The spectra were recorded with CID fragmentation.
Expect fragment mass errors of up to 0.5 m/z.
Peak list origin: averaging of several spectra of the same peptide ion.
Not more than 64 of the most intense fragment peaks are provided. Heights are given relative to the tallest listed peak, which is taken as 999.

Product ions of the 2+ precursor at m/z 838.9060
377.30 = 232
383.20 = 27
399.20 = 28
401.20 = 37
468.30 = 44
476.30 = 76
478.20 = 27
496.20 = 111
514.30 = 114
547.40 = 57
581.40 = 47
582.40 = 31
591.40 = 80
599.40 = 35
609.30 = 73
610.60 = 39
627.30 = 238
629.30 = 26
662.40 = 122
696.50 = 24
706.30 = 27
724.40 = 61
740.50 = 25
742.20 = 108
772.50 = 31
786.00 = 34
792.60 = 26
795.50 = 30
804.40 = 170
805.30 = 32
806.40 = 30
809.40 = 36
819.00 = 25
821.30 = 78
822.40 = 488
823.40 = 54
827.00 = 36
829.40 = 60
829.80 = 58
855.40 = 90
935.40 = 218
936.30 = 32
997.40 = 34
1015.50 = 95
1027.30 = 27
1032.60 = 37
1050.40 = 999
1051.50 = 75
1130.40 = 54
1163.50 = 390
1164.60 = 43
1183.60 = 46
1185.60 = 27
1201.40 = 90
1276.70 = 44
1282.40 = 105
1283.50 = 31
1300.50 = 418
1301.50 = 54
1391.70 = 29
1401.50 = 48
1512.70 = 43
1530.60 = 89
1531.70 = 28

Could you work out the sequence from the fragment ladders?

The precursor appears at m/z 838.9060 with charge 2+; its neutral mass is 1675.797 Da.

Reading the y ions from the C-terminus, with water plus a proton (19.018) as the start:
y ion 377.30: +358.28 = a gap, left open
y ion 476.30: +99.00 = V
y ion 547.40: +71.10 = A
y ion 662.40: +115.00 = D
y ion 822.40: +160.00 = a gap consistent with C + G
y ion 935.40: +113.00 = L/I
y ion 1050.40: +115.00 = D
y ion 1163.50: +113.10 = L/I
y ion 1276.70: +113.20 = L/I
y ion 1391.70: +115.00 = D
Whole peptide (MH+) minus the last y ion: 285.10 = a gap consistent with E + R, or V + W

With a proton (1.007) as the starting point, the b ladder from the N-terminus reads:
b ion 401.20: +400.19 = a gap, left open
b ion 514.30: +113.10 = L/I
b ion 627.30: +113.00 = L/I
b ion 742.20: +114.90 = D
b ion 855.40: +113.20 = L/I
b ion 1015.50: +160.10 = a gap consistent with C + G
b ion 1130.40: +114.90 = D
b ion 1201.40: +71.00 = A
b ion 1300.50: +99.10 = V
b ion 1401.50: +101.00 = T
b ion 1530.60: +129.10 = E
The gap from the last b ion to the whole peptide (MH+, less water) is 128.19, which corresponds to K/Q

These singly charged ions give only part of the sequence: [gap 285.10]DLLDL[gap 160.10]DAVTE(K/Q). L stands for leucine or isoleucine, which have the same mass.

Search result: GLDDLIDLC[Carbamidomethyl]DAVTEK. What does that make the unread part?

285.10 = GLD (calculated 285.132)
160.10 = C[Carbamidomethyl] (calculated 160.031)
Its calculated mass is 1675.797 Da, and the precursor gives 1675.797.

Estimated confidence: 99%
Labelled peaks: 1050.40 = y9; 822.40 = y7; 1300.50 = b12; 1163.50 = y10; 627.30 = b6; 377.30 = y3; 935.40 = y8; 804.40 = y7-H2O; 662.40 = y6; 514.30 = b5; 496.20 = b5-H2O; 742.20 = b7; 1282.40 = b12-H2O; 1015.50 = b9; 855.40 = b8; 1201.40 = b11; 1530.60 = b14; 476.30 = y4; 1051.50 = y9 M+1; 609.30 = b6-H2O; 724.40 = b7-H2O; 547.40 = y5; 1130.40 = b10; 823.40 = y7 M+1; 1301.50 = b12 M+1; 1401.50 = b13; 1183.60 = b11-H2O; 468.30 = y8++; 1276.70 = y11; 1164.60 = y10 M+1; 1512.70 = b14-H2O; 401.20 = b4; 599.40 = a6; 997.40 = b9-H2O; 936.30 = y8 M+1; 1283.50 = b12-H2O M+1; 1391.70 = y12; 1531.70 = b14 M+1; 383.20 = b4-H2O; 696.50 = y12++